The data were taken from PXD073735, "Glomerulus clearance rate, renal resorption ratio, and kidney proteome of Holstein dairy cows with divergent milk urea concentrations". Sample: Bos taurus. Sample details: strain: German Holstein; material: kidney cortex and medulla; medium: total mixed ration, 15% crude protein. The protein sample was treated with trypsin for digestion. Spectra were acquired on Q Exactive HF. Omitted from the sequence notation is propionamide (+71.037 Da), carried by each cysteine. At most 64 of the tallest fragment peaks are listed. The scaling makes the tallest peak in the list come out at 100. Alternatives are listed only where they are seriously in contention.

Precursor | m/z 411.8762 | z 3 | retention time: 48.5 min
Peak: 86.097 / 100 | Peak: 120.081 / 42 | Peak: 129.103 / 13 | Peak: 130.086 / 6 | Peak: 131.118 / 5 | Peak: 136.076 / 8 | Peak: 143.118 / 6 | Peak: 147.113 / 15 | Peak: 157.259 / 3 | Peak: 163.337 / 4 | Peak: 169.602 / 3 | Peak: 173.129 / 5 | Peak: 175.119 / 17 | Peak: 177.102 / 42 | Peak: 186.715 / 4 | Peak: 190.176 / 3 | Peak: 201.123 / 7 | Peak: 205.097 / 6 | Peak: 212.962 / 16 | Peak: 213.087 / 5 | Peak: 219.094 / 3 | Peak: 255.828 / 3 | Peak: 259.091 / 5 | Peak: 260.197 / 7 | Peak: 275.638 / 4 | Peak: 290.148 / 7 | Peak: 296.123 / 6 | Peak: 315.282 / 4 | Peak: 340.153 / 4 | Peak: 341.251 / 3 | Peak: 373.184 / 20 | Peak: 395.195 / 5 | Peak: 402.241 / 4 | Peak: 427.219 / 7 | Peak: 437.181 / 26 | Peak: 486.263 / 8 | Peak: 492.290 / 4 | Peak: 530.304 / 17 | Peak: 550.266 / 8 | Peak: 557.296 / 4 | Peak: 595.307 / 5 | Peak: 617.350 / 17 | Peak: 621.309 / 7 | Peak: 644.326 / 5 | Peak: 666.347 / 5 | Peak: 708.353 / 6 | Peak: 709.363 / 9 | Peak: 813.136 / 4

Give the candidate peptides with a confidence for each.
LPDTVSAIM(ox)DR [confident]

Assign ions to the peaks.
86.097 Imm-L/I | 175.119 y(1) | 219.094 y(3)^2+ | 275.638 y(4)^2+ | 290.148 y(2) | 373.184 y(3)-64 | 427.219 b(4) | 437.181 y(3) | 550.266 y(4) | 595.307 b(6)-18 | 621.309 y(5) | 666.347 b(7)-18

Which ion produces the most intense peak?
It is Imm-L/I at m/z 86.097: the immonium ion of leucine or isoleucine.

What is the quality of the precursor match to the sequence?
The calculated m/z is 411.8763, so the error is -0.3 ppm.

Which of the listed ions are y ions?
y1, y2, y3, y4 and y5.